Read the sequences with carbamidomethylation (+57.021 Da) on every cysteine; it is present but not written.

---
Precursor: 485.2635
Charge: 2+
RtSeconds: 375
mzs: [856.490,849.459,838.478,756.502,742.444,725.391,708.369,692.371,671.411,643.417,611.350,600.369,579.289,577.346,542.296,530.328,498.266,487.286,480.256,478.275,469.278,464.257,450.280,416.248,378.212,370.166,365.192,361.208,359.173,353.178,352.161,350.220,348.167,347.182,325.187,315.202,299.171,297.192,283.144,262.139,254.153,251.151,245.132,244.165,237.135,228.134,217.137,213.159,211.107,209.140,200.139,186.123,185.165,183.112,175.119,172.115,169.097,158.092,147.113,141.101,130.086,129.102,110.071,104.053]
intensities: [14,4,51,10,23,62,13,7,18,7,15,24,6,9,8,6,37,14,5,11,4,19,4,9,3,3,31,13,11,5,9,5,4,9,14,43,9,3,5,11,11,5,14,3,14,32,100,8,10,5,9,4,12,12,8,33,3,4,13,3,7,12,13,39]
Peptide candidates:
#1 MLNIHVDK (secure, 99%)
Precursor error: +1.1 ppm
Share of listed intensity explained: 60%
Precursor neutral mass: 968.512 Da
Residues whose order the peaks leave open: none
Labelled peaks: 147.113: y1; 262.139: y2; 361.208: y3; 498.266: y4; 611.350: y5; 725.391: y6; 838.478: y7; 245.132: b2; 359.173: b3; 129.102: y1-H2O; 130.086: y1-NH3; 480.256: y4-H2O; 708.369: y6-NH3; 217.137: a2; 200.139: internal LN-CO; 209.140: internal HV-CO; 228.134: internal LN; 237.135: internal HV; 251.151: internal IH; 350.220: internal IHV; 352.161: internal HVD; 365.192: internal NIH; 464.257: internal NIHV; 478.275: internal LNIH; 104.053: imm M; 110.071: imm H

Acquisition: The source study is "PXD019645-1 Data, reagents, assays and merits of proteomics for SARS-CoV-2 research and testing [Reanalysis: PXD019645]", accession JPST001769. Cell line proteomes, likely fractionated for deep coverage and in part stable isotope labelled; LC-MS/MS on Orbitrap Fusion Lumos; reprocessed with MaxQuant. The digest was prepared with trypsin. The measurements were made on Orbitrap Fusion Lumos.